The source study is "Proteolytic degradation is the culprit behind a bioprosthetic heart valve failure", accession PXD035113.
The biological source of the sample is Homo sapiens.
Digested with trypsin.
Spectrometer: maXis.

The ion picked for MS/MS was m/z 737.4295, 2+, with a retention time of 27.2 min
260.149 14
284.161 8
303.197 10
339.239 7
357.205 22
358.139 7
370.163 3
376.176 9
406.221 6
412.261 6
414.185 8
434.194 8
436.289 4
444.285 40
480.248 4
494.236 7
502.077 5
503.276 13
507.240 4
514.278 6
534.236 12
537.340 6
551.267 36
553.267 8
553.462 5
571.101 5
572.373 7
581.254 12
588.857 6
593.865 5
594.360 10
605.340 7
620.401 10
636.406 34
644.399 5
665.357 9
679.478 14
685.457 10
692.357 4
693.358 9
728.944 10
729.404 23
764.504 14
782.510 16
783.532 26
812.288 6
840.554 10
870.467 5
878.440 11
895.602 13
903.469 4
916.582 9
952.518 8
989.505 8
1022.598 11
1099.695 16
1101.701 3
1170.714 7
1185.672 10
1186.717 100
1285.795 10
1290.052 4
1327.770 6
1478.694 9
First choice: [Carbamidomethyl]-MVSGFIPLKPTVK [more likely than not]; or M[Carbamidomethyl]VSGFIPLKPTVK [less likely]
The fragments leave the site open.
Interpreted peaks under the best match: y11 (1186.717) | y4 (444.285) | y7 (782.510) | y10 (1099.695) | y7-H2O (764.504) | y8 (895.602) | y6 (685.457) | y12 (1285.795) | b4-H2O (414.185) | int. PLK (339.239) | y5 (572.373) | b12 (1327.770) | int. PLKPT (537.340) | y11²⁺ (593.865) | b6 (692.357)